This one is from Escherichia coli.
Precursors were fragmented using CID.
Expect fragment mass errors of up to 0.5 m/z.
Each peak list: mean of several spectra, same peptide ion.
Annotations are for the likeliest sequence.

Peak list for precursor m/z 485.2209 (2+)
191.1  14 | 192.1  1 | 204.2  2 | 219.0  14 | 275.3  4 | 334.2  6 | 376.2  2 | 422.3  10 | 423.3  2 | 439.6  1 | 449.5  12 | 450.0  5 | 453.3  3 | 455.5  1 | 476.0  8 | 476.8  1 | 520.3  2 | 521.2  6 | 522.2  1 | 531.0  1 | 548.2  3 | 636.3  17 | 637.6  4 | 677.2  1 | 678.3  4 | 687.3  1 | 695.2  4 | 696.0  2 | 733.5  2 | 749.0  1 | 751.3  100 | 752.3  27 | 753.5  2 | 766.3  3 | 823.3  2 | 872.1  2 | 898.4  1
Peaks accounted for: 204.2 y(2), 275.3 y(3), 422.3 y(4), 521.2 y(5), 636.3 y(6), 751.3 y(7), 376.2 y(7)++, 450.0 y(8)++, 219.0 b(2), 334.2 b(3), 548.2 b(5), 695.2 b(6), 766.3 b(7), 191.1 a(2), 423.3 y(4) 13C, 522.2 y(5) 13C, 752.3 y(7) 13C
Call: AFDDVM(+15.99)AGK
Estimated probability: 99%
Other candidates: n/a
Chemical formula: C41H64N10O15S
Calculated mass: 968.4273 Da
Backbone bonds with an ion: 7 of 8
Stretches of unproven order: G8-K9